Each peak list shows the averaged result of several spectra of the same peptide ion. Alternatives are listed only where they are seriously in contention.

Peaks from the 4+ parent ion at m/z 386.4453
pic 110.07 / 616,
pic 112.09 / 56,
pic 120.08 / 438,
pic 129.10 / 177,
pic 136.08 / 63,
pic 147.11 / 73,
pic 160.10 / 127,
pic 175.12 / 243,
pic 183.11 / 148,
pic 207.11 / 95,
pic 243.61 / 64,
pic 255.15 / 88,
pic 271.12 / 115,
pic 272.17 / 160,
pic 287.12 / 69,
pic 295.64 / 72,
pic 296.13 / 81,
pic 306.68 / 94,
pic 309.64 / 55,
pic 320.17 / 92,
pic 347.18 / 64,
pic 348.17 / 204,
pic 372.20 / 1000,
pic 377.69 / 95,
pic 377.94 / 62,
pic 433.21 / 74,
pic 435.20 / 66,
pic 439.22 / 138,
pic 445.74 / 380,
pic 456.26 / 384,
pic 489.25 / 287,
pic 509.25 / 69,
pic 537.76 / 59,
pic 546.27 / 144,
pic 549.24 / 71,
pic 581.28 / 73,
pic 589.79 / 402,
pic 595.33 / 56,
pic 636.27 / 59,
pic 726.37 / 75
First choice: QVHSNSFMRPSPR
Confidence: confident
Calculated monoisotopic mass: 1541.7521 Da
Bonds covered: 10 of 12
Order not fixed by the main ion series: Q1-V2, P10-S11
Peak identities: 110.07 (immonium H) | 112.09 (immonium R-17) | 120.08 (immonium F) | 175.12 (y1) | 255.15 (y2-17) | 272.17 (y2) | 306.68 (y5^2) | 347.18 (b3-18) | 348.17 (b3-17) | 372.20 (y6^2) | 435.20 (b4-17) | 439.22 (y11^3) | 445.74 (y7^2) | 456.26 (y4) | 489.25 (y8^2) | 537.76 (y9-17^2) | 546.27 (y9^2) | 549.24 (b5-17) | 581.28 (y10-17^2) | 589.79 (y10^2) | 595.33 (y5-17) | 636.27 (b6-17) | 726.37 (y6-17)

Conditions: Organism(s): Escherichia coli. MS/MS fragmentation: HCD.